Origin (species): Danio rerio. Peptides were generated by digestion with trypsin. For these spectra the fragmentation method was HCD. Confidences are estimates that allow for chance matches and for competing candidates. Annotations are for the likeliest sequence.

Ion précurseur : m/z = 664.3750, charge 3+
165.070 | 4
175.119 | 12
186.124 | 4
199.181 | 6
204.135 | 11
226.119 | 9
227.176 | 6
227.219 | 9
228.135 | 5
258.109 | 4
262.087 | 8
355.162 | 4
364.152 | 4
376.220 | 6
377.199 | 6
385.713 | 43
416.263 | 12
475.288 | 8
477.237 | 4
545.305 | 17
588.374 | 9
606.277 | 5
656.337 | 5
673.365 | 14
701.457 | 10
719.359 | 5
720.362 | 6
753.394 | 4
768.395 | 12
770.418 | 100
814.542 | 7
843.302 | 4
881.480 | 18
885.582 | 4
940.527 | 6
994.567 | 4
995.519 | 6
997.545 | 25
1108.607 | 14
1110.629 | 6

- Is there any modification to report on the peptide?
  None to report.

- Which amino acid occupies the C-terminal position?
  The residue is arginine (R).

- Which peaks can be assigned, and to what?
  175.119  y1
416.263  y4
545.305  y5
673.365  y6
770.418  y7
385.713  y7++
940.527  y9
997.545  y10
1110.629  y11
768.395  b6
881.480  b7
994.567  b8
1108.607  b10
656.337  y6-NH3
753.394  y7-NH3
377.199  y7-NH3++
199.181  int LL-CO
226.119  int PQ
227.176  int LL
228.135  int LGG
258.109  int QE
355.162  int PQE
364.152  int YEA
477.237  int YEAL

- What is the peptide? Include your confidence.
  {"YKYEALLLGGLPQEGLAR": 0.99}

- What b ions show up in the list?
  b6, b7, b8 and b10.

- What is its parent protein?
  Vitellogenin 6 precursor (vtg6, A0A8M1NG90), residues 43 to 60 (not unique: other genes encoding it, 5).

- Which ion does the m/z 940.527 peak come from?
  For m/z 940.527, the assignment is y9: the last 9 residues (GLPQEGLAR), charge 1+.